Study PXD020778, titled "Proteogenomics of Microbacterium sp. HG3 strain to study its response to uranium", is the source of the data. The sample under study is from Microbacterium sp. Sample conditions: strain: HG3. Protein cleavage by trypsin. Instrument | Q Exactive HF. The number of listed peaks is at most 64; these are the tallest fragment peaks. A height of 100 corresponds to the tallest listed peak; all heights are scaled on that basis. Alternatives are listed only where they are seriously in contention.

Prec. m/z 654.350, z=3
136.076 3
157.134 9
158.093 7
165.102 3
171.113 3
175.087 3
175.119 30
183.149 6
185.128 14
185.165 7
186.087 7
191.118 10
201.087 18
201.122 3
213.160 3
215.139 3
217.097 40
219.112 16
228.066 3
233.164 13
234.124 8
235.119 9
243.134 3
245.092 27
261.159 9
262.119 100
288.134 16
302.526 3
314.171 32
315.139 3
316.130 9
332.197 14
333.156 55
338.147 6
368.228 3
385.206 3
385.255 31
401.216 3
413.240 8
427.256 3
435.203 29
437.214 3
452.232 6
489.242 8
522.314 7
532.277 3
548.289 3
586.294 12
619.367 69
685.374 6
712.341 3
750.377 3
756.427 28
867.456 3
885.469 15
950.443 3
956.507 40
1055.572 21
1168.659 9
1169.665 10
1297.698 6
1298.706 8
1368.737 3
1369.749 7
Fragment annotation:
| m/z | ion |
|---|---|
| 175.119 | y1 |
| 385.255 | y3 |
| 522.314 | y4 |
| 619.367 | y5 |
| 756.427 | y6 |
| 885.469 | y7 |
| 956.507 | y8 |
| 1055.572 | y9 |
| 1168.659 | y10 |
| 1297.698 | y11 |
| 1368.737 | y12 |
| 262.119 | b2 |
| 333.156 | b3 |
| 158.093 | y1-NH3 |
| 368.228 | y3-NH3 |
| 867.456 | y7-H2O |
| 245.092 | b2-NH3 |
| 316.130 | b3-NH3 |
| 234.124 | a2 |
| 157.134 | LA-CO internal |
| 171.113 | VA internal |
| 185.128 | LA internal |
| 185.165 | LV-CO internal |
| 186.087 | NA internal |
| 191.118 | AF-CO internal |
| 201.087 | AE internal |
| 213.160 | LV internal |
| 215.139 | EL-CO internal |
| 219.112 | AF internal |
| 233.164 | FL-CO internal |
| 235.119 | HP internal |
| 243.134 | EL internal |
| 261.159 | FL internal |
| 314.171 | LAE internal |
| 332.197 | AFL internal |
| 338.147 | AEH internal |
| 413.240 | AELV internal |
| 427.256 | LAEL internal |
| 437.214 | VAEH internal |
| 1169.665 | y10 iso1 |
| 1298.706 | y11 iso1 |
Interpretation: FNAFLAELVAEHPHPLR
Estimated probability: 0.99
Alternatives: none in contention
Explained intensity: 80%
Order taken from the database: F1-N2, F4-L5, P15-L16